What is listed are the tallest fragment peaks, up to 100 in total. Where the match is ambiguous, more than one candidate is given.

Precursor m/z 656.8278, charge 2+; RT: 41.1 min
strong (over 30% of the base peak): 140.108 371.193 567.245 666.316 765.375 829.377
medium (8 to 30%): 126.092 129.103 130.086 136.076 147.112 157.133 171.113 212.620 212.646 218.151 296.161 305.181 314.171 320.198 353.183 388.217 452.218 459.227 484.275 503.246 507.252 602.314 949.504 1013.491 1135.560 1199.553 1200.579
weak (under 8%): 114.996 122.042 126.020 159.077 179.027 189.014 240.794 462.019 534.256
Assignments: 147.112 is y1, 218.151 is y2, 305.181 is y3, 452.218 is y4, 567.245 is y5, 666.316 is y6, 829.377 is y7, 1013.491 is y8, 507.252 is y8++, 1199.553 is y10, 171.113 is b2, 484.275 is b4, 129.103 is y1-H2O, 130.086 is y1-NH3, 388.217 is y4-CH4SO, 503.246 is y5-CH4SO, 602.314 is y6-CH4SO, 765.375 is y7-CH4SO, 949.504 is y8-CH4SO, 1135.560 is y10-CH4SO, 353.183 is int GEK(prop)-H2O, 371.193 is int GEK(prop), 534.256 is int GEK(prop)Y, 136.076 is Y immonium
Suggested sequence: IGEK(prop)YVDM(ox)SAK
ID confidence: 0.90
Mods: propionylation on K4 and oxidation on M8
Elemental formula: C57H93N13O20S
Monoisotopic mass: 1311.6381 Da
Error: +2.3 ppm
Matched intensity: 67%
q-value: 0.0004
Precursor neutral mass: 1311.641 Da

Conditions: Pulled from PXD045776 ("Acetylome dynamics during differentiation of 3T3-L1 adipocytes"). Sample from Mus musculus. Urea lysis, reduction, alkylation, trypsin digestion; acetyl-lysine peptide immunoaffinity enrichment (PTMScan kit); label-free nano-LC (C18, 170 min gradient) on Q Exactive HF, positive mode, data-dependent top 10 acquisition. Sample conditions: strain: 3T3-L1; material: differentiating adipocyte cells; extract: acetyl-lysine peptide immunoaffinity enrichment. Protease for the digest: trypsin. Instrument of acquisition: Q Exactive HF.